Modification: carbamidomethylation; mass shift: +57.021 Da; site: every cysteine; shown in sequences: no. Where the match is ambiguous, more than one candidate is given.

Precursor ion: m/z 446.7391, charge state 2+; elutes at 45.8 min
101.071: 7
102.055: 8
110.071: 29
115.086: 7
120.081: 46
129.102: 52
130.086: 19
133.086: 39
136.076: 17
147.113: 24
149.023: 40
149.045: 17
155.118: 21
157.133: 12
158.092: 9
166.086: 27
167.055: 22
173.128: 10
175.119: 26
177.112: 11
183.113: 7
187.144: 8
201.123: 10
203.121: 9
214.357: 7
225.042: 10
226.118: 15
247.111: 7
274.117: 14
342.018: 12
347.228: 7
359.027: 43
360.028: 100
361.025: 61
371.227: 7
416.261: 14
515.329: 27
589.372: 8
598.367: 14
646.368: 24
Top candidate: VM[Oxidation]MVALGR
Assignment confidence: probable
Modifications: oxidation on M2
Elemental formula: C37H69N11O10S2
Precursor error: -3.8 ppm
Share of listed intensity explained: 13%
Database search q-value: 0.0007
Observed mass: 891.464 Da
Order not shown by the fragments: V1-M2, A5-G7
Labelled peaks: {"y_1-NH3": 158.09, "y_1": 175.12, "b_2-CH4SO": 183.11, "b_2": 247.11, "y_4": 416.26, "y_5": 515.33, "y_6": 646.37}

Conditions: Taxon: Mus musculus. Recorded for this sample: strain: Fh1-/- clone 1 cell line; material: cells; genotype: Fh1 knockout; time: 48 hours culture; extract: RIME immunoprecipitation, on-bead tryptic digest. Protein digestion was performed with trypsin. The measurements used Q Exactive HF as the mass spectrometer and HCD for fragmentation.